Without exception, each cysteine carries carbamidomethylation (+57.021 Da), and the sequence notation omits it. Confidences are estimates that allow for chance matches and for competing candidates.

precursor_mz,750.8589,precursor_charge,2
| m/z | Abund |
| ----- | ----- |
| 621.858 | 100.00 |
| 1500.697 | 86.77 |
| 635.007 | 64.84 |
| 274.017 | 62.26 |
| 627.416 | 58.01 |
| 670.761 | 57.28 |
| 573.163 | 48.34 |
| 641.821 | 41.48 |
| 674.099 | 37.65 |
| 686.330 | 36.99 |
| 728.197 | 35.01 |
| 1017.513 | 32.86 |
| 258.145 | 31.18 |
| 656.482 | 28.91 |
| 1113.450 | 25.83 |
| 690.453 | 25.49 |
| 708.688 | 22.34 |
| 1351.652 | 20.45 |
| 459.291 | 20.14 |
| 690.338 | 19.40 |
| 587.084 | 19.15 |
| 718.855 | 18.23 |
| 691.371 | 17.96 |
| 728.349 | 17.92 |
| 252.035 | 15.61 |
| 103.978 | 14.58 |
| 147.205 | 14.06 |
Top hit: M(+15.99)AHQSQDLDAIQK
How sure: good
Chemical formula: C61H101N19O23S
Calculated mass: 1499.7038 Da
Error: -0.4 ppm
Cleavages seen: 4 of 12
From protein: Chaperone protein DnaK (dnaK, A5FGL1)
Location: 568-580
Neutral mass: 1499.703 Da
Stretches of unproven order: M1-A2, H3-Q4, S5-D9, I11-K13
Assignments: {"y11(2+)": 641.821, "y9": 1017.513, "y2-NH3": 258.145, "b10": 1113.450, "y4": 459.291, "p-CH4SO(2+)": 718.855}

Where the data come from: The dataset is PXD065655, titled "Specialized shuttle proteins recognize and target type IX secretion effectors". Sample organism: Flavobacterium johnsoniae. The sample: strain: CJ1827 (streptomycin-resistant derivative of ATCC 17061); material: cell lysate; medium: Casitone Yeast Extract (CYE); extract: anti-GFP co-immunoprecipitation after DSSO cross-linking. Proteins were digested with trypsin. Data were collected on Q Exactive Plus. Multiply charged fragments may be listed at their singly charged m/z, since the data were charge-deconvoluted.